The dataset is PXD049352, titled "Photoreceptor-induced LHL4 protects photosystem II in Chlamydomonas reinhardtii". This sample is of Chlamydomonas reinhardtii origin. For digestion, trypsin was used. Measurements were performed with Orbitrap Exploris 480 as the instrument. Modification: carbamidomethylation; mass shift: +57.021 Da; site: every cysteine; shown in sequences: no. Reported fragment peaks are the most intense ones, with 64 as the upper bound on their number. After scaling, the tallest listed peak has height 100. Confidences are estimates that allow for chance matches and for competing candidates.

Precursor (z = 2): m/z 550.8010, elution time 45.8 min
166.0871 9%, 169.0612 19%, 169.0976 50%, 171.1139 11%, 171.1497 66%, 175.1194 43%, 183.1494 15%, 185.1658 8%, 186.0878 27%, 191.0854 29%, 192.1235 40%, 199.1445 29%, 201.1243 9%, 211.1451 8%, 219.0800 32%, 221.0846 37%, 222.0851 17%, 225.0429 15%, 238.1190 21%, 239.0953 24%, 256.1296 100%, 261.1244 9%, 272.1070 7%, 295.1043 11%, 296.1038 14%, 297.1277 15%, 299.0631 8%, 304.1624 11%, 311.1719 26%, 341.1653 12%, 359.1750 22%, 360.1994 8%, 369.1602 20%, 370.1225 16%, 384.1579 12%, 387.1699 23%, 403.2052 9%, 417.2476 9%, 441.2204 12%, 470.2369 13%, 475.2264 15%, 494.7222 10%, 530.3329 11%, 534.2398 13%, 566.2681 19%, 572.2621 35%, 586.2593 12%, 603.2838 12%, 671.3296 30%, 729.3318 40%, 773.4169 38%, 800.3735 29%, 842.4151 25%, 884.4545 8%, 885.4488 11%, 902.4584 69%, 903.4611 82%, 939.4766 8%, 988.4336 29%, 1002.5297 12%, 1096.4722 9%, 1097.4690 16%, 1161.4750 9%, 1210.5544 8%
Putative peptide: VVEGGELLER
Confidence: 0.99
Mods: none
Molecular formula: C47H81N13O17
Precursor error: +0.1 ppm
Intensity explained: 20%
Bond coverage: 6 of 9
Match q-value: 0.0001
Protein match: Uncharacterized protein (CHLRE_03g174750v5, A8IE53)
Protein's organism: Chlamydomonas reinhardtii
Order not shown by the fragments: G4-E6
Assignments:
| m/z | ion |
|---|---|
| 902.4584 | y8 |
| 171.1497 | a2 |
| 175.1194 | y1 |
| 773.4169 | y7 |
| 199.1445 | b2 |
| 304.1624 | y2 |
| 530.3329 | y4 |
| 417.2476 | y3 |
| 884.4545 | y8-H2O |